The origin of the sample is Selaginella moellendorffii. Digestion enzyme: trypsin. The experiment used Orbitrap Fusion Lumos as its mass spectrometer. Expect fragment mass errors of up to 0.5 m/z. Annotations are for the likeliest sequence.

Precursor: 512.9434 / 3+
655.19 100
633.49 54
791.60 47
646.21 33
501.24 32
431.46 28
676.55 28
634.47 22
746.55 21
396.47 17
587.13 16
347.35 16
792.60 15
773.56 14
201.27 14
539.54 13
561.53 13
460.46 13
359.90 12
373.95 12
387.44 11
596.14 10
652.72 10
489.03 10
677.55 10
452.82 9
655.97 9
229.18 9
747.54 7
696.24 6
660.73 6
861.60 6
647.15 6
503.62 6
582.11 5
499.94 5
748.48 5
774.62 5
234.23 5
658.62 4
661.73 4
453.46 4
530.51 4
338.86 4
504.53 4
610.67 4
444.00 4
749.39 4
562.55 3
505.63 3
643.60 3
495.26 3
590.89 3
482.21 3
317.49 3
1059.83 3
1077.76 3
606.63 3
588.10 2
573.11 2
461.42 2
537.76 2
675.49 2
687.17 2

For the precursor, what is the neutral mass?
Evaluating 3 × (m/z − 1.00728) gives 1535.808 Da.

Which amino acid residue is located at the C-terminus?
K = lysine.

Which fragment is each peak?
234.23 is y2+, 347.35 is y3+, 460.46 is y4+, 561.53 is y5+, 676.55 is y6+, 338.86 is y6++, 791.60 is y7+, 396.47 is y7++, 452.82 is y8++, 590.89 is y10++, 655.19 is y11++, 229.18 is b2+, 633.49 is b5+, 317.49 is b5++, 746.55 is b6+, 373.95 is b6++, 861.60 is b7+, 431.46 is b7++, 489.03 is b8++, 1077.76 is b9+, 539.54 is b9++, 596.14 is b10++, 652.72 is b11++, 696.24 is b12++, 773.56 is y7-H2O+, 387.44 is y7-H2O++, 646.21 is y11-H2O++, 587.13 is b10-H2O++, 201.27 is a2+, 461.42 is y4+ isotope, 562.55 is y5+ isotope, 634.47 is b5+ isotope, 677.55 is y6+ isotope, 747.54 is b6+ isotope, 774.62 is y7-H2O+ isotope, 792.60 is y7+ isotope

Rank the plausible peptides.
DIKFEIDDTILSK (99%)